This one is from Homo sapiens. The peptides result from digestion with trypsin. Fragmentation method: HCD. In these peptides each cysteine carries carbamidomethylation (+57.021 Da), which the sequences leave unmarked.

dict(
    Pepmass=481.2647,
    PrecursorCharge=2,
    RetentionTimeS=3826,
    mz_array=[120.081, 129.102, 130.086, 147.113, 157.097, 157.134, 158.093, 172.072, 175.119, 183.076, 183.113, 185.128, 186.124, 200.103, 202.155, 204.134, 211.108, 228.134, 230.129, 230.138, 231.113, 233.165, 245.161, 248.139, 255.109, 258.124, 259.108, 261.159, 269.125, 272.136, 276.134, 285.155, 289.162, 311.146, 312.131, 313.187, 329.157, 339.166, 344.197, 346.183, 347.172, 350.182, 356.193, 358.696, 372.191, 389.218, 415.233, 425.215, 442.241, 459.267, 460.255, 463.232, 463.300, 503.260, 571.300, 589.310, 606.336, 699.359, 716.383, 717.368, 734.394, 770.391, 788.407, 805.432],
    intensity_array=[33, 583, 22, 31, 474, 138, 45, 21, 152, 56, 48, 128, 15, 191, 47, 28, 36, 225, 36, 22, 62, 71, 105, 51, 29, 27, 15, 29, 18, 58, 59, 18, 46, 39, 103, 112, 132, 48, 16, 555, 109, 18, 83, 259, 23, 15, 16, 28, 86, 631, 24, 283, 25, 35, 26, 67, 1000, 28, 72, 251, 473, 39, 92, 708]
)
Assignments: F immonium = 120.081, a1 = 129.102, b1 = 157.097, y1-NH3 = 158.093, internal-GN = 172.072, y1 = 175.119, internal-AQ = 200.103, b2 = 228.134, y4(2+) = 230.138, internal-FI-CO = 233.165, internal-QF-CO = 248.139, internal-FI = 261.159, y2-NH3 = 272.136, internal-QF = 276.134, internal-IGN = 285.155, y2 = 289.162, y3-NH3 = 329.157, b3-NH3 = 339.166, y3 = 346.183, internal-AQF = 347.172, b3 = 356.193, internal-QFI = 389.218, y4-NH3 = 442.241, y4 = 459.267, internal-AQFI = 460.255, b4 = 503.260, y5-NH3 = 589.310, y5 = 606.336, y6-NH3 = 717.368, y6 = 734.394, b7-NH3 = 770.391, y7-NH3 = 788.407, y7 = 805.432
Match: [Carbamyl]-LAQFIGNR (confidence 0.99)
Mods: carbamylation on the N-terminus
Molecular formula: C42H68N14O12
Monoisotopic mass: 960.5141 Da
Mass error: +0.8 ppm
Share of listed intensity explained: 77%
Bond coverage: 7 of 7
Protein match: Nucleolar protein 56 (NOP56, O00567)
Position in protein: 213-220
Organism: Homo sapiens
Residues whose order the peaks leave open: none